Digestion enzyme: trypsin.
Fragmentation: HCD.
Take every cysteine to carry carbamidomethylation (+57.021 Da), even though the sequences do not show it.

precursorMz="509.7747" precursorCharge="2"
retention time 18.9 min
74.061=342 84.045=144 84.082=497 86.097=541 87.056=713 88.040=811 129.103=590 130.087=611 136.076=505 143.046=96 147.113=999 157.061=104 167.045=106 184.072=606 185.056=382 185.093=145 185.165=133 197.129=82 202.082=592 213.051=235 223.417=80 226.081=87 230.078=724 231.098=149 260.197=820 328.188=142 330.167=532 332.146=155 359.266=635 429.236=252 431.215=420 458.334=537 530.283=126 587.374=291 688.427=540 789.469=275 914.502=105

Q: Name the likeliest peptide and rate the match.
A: NDTTEVVIK, confident, 99%

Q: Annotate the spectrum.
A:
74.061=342[immonium T] 84.045=144[immonium E-H2O] 84.082=497[immonium K-NH3] 86.097=541[immonium L/I] 87.056=713[a1] 88.040=811[immonium D] 129.103=590[y1-H2O] 130.087=611[y1-NH3] 136.076=505[unknown] 143.046=96[unknown] 147.113=999[y1] 157.061=104[unknown] 167.045=106[unknown] 184.072=606[unknown] 185.056=382[unknown] 185.093=145[unknown] 185.165=133[unknown] 197.129=82[unknown] 202.082=592[a2] 213.051=235[b2-NH3] 223.417=80[unknown] 226.081=87[unknown] 230.078=724[b2] 231.098=149[internal TE] 260.197=820[y2] 328.188=142[internal EVV] 330.167=532[internal TEV] 332.146=155[internal TTE] 359.266=635[y3] 429.236=252[internal TEVV] 431.215=420[internal TTEV] 458.334=537[y4] 530.283=126[unknown] 587.374=291[y5] 688.427=540[y6] 789.469=275[y7] 914.502=105[unknown]

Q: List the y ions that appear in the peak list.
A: y1, y2, y3, y4, y5, y6 and y7.

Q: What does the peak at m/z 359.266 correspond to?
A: Peak m/z 359.266 -> y3: the last 3 residues (VIK), charge 1+.